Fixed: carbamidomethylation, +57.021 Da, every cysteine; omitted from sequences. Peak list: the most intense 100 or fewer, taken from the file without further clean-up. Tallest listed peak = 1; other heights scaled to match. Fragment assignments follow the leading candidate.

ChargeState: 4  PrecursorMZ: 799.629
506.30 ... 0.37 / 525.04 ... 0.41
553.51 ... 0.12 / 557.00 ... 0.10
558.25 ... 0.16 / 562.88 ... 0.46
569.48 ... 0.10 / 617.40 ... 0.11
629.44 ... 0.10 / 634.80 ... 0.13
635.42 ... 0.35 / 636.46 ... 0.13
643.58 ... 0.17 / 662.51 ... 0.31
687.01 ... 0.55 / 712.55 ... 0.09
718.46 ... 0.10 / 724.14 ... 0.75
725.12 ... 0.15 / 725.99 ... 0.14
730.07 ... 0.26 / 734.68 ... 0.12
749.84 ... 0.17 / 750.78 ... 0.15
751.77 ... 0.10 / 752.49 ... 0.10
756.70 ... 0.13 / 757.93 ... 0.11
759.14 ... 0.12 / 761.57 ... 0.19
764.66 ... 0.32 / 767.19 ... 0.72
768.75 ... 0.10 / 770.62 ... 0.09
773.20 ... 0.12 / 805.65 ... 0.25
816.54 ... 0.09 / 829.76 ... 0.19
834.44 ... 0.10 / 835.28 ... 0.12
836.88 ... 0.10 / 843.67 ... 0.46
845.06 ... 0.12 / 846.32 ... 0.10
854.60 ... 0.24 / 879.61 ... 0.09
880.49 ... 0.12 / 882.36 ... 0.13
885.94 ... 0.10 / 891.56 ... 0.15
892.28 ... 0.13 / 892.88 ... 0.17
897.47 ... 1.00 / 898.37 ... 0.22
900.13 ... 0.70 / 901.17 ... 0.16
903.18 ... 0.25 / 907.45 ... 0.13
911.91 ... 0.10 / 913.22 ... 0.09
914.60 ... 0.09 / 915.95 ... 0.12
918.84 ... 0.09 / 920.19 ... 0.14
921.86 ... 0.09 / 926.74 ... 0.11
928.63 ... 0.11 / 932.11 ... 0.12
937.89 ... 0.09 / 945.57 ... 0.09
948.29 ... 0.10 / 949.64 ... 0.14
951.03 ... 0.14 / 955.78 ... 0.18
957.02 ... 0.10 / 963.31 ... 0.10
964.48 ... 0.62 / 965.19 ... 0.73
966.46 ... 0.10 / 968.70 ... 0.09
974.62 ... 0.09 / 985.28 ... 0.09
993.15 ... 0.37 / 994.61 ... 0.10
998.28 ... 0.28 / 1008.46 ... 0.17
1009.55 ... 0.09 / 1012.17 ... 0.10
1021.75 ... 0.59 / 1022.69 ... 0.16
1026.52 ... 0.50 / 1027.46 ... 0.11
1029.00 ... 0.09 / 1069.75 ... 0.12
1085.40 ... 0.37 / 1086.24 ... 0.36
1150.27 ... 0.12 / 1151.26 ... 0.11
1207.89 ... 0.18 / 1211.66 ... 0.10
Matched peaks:
y6 506.30
y7 +E 635.42
y9 +DF 897.47
y10 +E 1026.52
y12 +GQ 1211.66
b4 558.25
b7 +KEI 928.63
b13(2+) 843.67
b14(2+) +L 900.13
b15(2+) +E 964.48
b16(2+) +G 993.15
b16(3+) 662.51
b17(2+) +G 1021.75
b18(2+) +Q 1085.40
b18(3+) 724.14
b19(2+) +E 1150.27
b19(3+) 767.19
b20(2+) +D 1207.89
y7 iso1 636.46
y9 iso1 898.37
y10 iso1 1027.46
Peptide call: (+27.99)-MRLEKEIETYHNLLEGGQEDFESSGAGK 0.45; or MRLEK(+27.99)EIETYHNLLEGGQEDFESSGAGK 0.15; or MRLEKEIET(+27.99)YHNLLEGGQEDFESSGAGK 0.05
The fragments leave the site open.

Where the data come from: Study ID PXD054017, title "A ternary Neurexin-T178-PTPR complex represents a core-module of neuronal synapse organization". Species listed for the study: Mus musculus and Rattus norvegicus. Conditions of this sample: material: brain membrane fraction; treatment: affinity purification with anti-XKR6; method: Orbitrap Elite, CID top10. The digesting enzyme was trypsin. Expect fragment mass errors of up to 0.5 m/z.